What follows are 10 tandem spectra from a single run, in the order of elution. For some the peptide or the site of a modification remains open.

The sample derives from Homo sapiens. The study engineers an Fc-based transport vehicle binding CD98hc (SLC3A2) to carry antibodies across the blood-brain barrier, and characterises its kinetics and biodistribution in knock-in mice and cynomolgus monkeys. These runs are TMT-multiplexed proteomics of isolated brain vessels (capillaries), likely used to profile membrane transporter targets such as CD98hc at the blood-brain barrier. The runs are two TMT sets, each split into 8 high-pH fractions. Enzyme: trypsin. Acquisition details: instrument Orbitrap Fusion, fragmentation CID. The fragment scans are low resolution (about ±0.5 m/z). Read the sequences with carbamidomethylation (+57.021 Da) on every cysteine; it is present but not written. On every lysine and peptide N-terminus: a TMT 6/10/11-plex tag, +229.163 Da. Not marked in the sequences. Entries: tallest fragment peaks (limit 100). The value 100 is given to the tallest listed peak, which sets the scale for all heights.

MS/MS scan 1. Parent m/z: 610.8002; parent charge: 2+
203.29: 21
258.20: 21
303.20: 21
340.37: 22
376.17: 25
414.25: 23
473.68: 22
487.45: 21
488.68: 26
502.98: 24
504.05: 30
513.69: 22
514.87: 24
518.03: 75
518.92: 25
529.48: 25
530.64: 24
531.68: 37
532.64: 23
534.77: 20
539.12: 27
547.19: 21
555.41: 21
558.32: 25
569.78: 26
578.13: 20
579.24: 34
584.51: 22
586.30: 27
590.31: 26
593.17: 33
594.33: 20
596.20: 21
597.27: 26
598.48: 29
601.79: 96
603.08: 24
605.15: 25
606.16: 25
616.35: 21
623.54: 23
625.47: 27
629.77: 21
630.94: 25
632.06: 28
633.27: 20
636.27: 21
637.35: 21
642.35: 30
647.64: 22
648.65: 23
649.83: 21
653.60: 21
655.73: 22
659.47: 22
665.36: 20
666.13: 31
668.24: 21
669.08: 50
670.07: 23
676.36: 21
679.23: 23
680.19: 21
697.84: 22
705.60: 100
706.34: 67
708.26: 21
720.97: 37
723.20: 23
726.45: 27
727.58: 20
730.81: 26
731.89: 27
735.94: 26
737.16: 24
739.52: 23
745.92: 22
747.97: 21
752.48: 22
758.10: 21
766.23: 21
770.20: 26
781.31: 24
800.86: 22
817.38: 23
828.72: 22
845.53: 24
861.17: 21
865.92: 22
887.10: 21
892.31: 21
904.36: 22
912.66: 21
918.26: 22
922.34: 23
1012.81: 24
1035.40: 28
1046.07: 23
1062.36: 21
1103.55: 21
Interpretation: no confident match

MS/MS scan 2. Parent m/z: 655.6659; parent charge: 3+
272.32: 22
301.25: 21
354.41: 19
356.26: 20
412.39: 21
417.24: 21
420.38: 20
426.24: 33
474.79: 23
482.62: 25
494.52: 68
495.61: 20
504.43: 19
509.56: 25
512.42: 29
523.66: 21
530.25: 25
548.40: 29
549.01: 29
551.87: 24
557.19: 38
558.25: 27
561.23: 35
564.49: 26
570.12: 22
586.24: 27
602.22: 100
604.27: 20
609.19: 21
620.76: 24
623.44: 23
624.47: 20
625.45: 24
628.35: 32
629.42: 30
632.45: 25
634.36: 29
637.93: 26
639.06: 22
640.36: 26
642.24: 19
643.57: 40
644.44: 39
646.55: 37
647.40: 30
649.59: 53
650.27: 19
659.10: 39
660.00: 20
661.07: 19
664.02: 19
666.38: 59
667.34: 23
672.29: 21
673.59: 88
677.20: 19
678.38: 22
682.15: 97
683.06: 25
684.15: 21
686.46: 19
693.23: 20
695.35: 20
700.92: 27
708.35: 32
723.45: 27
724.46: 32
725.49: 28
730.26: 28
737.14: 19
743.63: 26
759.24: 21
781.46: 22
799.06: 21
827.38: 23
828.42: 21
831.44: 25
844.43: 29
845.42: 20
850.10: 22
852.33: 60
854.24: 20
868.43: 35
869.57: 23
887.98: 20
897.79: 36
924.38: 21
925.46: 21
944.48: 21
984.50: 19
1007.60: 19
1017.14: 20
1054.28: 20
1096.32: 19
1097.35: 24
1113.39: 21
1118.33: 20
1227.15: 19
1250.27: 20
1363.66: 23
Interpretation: unassigned

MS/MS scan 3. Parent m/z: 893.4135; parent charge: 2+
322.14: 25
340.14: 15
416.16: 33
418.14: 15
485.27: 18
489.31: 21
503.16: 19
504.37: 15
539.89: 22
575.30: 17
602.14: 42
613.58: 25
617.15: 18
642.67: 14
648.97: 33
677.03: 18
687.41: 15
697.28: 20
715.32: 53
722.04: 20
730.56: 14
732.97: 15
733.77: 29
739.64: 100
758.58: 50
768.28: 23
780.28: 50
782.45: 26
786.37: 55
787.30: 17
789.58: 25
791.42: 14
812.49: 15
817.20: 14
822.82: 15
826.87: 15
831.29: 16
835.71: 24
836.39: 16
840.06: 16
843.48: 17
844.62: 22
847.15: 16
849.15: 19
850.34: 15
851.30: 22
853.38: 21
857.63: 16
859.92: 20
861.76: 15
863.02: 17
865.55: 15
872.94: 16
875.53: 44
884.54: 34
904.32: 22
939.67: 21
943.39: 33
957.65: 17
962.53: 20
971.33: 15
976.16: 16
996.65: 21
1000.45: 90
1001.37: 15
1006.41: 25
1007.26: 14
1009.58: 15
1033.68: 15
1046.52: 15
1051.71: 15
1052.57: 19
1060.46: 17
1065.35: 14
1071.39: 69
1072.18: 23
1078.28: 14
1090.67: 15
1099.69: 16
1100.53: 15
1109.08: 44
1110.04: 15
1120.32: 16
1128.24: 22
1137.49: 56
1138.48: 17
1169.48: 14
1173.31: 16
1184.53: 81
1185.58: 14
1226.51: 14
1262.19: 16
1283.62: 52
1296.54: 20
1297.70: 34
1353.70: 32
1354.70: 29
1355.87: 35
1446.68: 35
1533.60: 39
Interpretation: unassigned

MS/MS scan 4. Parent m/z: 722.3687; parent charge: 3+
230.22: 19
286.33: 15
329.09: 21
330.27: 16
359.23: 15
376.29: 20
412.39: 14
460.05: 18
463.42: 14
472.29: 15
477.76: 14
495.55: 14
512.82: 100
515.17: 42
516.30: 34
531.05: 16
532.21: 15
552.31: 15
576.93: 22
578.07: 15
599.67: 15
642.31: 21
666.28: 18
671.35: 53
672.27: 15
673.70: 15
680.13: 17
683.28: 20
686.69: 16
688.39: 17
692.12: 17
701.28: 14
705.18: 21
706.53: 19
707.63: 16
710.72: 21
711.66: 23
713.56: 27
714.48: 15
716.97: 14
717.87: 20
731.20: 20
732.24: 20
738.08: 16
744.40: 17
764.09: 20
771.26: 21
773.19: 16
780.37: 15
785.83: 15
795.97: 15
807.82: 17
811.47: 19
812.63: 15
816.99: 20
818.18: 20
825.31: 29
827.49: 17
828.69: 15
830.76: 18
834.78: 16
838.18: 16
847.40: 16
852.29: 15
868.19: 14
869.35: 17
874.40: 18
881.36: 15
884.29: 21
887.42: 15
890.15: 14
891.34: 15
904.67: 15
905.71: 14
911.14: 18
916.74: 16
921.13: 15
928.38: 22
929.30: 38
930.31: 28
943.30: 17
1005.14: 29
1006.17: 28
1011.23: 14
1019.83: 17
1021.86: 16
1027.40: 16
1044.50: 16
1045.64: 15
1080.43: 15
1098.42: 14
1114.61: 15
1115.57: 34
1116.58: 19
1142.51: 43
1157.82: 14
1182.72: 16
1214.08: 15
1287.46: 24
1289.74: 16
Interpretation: no confident match

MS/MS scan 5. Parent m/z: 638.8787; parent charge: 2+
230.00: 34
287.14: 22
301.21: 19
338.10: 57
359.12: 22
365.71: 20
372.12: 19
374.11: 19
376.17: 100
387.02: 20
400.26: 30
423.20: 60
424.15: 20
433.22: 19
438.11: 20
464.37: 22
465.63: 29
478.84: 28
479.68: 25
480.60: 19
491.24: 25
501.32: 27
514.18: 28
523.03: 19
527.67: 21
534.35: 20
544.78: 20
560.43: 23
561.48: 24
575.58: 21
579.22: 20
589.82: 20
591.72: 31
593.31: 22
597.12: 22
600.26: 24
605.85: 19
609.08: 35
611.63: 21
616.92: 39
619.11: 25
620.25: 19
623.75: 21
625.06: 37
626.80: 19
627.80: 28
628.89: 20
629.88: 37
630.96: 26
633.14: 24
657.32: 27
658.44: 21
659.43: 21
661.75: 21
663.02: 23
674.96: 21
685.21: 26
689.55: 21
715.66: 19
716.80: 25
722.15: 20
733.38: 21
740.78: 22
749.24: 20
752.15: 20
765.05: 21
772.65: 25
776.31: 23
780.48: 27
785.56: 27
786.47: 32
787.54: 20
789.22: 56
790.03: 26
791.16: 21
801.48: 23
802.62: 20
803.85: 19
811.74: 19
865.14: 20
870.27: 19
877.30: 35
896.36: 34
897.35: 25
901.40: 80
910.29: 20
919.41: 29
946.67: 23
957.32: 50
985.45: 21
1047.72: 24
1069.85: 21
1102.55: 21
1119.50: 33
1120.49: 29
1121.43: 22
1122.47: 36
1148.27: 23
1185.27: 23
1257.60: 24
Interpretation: GITGVEDK [tentative, 50%]
Labelled peaks: 287.14 b1, 372.12 a2, 376.17 y1, 400.26 b2, 491.24 y2, 501.32 b3, 620.25 y3, 629.88 precursor-H2O++, 657.32 b5, 776.31 y5, 786.47 b6, 787.54 b6 isotope, 877.30 y6, 901.40 b7

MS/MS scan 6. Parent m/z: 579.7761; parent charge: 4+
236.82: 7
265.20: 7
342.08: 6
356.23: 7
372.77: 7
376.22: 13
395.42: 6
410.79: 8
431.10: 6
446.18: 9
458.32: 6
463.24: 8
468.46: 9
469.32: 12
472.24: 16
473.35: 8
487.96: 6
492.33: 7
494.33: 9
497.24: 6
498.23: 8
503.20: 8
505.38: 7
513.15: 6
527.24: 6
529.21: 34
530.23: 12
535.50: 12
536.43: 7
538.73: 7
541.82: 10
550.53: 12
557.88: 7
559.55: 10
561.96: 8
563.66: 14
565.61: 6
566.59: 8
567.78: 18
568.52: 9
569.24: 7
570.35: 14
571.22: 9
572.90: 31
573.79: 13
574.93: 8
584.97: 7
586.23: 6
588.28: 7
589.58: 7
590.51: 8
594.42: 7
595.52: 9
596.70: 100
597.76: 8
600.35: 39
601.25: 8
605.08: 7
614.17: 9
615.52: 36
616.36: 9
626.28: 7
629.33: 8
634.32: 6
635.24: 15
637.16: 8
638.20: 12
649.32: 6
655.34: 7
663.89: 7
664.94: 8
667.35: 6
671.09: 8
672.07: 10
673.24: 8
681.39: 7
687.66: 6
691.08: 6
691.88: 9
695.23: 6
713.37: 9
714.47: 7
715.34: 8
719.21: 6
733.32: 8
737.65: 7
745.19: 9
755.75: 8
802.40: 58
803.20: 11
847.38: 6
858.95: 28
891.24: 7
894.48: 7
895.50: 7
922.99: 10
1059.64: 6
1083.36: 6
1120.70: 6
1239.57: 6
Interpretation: no confident match

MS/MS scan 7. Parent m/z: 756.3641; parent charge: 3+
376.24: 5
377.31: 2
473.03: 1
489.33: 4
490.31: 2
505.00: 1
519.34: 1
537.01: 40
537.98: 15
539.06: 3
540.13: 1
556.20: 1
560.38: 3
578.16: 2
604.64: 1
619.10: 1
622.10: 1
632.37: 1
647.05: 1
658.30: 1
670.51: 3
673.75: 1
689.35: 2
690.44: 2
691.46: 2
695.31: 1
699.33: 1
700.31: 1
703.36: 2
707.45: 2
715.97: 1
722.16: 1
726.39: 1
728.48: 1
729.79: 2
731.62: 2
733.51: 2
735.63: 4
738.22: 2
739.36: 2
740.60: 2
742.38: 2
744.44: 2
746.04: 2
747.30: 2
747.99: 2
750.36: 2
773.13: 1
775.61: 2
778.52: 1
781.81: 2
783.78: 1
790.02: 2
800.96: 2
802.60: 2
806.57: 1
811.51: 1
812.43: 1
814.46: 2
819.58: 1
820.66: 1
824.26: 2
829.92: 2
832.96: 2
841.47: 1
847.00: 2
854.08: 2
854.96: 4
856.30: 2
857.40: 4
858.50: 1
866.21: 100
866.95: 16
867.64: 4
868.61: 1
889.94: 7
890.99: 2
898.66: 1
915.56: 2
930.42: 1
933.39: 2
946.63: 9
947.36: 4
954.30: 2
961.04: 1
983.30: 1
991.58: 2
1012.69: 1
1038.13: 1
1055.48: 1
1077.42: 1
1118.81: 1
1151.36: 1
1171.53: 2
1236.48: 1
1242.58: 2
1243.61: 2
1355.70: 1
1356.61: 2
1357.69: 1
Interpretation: no confident match

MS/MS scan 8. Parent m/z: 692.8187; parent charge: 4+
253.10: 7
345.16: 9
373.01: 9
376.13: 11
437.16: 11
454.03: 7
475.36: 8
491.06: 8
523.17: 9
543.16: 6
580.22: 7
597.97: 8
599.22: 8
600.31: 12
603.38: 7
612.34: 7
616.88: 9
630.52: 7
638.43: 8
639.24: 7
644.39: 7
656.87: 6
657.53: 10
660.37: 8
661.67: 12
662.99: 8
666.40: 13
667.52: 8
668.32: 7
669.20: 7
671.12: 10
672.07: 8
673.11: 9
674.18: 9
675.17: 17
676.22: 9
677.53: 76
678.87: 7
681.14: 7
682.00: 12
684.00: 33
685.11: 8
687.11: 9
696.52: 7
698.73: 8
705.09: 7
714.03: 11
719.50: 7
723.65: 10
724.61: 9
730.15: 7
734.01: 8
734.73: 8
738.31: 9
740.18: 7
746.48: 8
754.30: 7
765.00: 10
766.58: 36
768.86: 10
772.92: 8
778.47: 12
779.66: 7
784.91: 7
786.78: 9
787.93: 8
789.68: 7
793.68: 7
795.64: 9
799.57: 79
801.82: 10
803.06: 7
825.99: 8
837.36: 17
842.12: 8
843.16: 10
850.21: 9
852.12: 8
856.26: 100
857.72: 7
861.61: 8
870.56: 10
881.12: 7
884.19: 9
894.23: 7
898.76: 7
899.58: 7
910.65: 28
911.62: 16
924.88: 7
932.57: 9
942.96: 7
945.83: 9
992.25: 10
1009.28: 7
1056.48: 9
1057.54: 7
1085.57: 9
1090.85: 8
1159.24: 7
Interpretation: unknown

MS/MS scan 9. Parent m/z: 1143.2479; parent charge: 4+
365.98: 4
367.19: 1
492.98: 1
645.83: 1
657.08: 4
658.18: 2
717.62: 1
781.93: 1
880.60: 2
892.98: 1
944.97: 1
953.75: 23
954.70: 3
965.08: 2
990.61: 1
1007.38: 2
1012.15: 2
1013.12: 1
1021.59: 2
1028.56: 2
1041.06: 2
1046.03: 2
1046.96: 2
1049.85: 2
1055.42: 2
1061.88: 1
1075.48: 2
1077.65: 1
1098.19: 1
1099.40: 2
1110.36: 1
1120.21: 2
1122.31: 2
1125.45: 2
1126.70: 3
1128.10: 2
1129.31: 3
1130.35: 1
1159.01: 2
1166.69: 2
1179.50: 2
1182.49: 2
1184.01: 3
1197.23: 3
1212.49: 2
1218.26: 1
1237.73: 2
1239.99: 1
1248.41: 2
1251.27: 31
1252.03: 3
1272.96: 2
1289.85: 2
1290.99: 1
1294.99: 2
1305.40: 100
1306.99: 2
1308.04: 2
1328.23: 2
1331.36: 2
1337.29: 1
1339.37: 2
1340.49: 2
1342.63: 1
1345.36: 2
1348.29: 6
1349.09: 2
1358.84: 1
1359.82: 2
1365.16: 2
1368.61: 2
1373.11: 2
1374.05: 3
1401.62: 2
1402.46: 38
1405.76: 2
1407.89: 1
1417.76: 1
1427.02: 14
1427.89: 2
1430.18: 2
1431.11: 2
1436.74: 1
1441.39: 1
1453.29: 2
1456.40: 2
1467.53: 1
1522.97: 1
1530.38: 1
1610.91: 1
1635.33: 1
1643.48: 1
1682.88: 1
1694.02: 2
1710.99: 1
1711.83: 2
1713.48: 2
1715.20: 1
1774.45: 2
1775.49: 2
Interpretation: unassigned

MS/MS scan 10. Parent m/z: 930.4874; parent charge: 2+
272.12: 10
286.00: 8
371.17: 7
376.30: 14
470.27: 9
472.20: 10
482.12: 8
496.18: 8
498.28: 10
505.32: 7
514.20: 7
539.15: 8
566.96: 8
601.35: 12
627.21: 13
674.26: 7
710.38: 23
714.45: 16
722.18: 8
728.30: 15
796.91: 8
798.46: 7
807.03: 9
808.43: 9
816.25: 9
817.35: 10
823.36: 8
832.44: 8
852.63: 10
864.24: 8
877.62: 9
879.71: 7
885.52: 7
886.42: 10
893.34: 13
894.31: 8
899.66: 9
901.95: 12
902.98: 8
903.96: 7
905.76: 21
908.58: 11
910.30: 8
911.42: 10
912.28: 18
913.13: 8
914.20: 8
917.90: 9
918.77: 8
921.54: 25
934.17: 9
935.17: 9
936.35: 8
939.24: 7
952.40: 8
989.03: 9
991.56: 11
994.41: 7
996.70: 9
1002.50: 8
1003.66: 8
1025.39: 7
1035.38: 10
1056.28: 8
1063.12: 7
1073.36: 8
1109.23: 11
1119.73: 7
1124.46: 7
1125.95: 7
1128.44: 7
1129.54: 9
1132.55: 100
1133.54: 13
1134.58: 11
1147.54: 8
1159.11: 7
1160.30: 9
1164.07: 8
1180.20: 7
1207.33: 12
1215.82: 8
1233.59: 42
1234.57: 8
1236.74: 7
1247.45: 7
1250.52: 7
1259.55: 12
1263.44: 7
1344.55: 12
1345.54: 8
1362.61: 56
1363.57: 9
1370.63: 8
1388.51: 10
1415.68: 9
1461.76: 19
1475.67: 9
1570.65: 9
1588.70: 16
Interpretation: unknown